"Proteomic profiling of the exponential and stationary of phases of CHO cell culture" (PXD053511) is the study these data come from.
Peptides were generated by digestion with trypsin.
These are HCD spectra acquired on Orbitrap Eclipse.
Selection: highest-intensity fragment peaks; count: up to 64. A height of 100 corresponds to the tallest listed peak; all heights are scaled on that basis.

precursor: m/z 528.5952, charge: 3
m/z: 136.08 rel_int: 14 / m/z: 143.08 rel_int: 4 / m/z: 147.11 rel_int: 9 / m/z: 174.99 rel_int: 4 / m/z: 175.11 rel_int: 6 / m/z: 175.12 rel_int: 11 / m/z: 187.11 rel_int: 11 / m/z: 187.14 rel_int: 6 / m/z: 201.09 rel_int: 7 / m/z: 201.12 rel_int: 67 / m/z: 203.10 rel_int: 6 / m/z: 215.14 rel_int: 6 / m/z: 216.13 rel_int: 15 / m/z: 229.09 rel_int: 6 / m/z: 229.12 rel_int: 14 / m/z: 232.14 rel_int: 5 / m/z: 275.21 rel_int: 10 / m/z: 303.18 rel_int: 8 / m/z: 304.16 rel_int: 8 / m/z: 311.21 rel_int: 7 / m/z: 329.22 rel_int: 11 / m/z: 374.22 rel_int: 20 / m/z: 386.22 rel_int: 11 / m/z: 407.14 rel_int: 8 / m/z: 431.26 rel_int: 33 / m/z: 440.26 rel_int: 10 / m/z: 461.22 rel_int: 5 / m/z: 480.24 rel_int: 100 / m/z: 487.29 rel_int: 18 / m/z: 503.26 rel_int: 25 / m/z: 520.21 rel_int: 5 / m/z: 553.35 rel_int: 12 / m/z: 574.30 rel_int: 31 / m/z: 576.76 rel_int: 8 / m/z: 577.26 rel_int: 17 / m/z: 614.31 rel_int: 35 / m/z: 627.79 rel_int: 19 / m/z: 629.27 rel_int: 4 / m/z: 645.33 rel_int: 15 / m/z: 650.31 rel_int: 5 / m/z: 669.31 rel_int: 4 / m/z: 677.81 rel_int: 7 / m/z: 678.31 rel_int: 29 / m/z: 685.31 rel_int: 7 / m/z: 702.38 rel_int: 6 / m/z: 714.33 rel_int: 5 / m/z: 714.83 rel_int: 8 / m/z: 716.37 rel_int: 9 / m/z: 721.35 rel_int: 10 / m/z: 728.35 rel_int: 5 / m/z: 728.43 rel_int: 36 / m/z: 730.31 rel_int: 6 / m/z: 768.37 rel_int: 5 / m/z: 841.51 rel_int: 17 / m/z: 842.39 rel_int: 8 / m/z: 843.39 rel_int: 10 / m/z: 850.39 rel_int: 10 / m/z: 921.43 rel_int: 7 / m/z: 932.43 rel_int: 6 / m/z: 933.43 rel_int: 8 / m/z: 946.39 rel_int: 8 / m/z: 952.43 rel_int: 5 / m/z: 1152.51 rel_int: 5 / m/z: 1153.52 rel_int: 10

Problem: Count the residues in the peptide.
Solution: 16 amino acid residues.

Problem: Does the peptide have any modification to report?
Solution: Negative.

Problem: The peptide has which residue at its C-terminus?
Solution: The residue is arginine (R).

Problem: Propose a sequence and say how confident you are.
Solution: EPKPESAEAAAEAAGR
Estimated probability: 0.99
Competing matches: -

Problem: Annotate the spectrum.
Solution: 175.12 y1, 232.14 y2, 303.18 y3, 374.22 y4, 461.22 b9-H2O^2, 503.26 y5, 574.30 y6, 645.33 y7, 650.31 b6-H2O, 716.37 y8, 721.35 b7-H2O, 850.39 b8-H2O, 921.43 b9-H2O
Probably mixed in: DLTTGYDDSQPDKK (3+), giving 147.11 y1, 229.12 b2, 275.21 y2, 487.29 y4, 702.38 y6, 932.43 y8, 1152.51 y10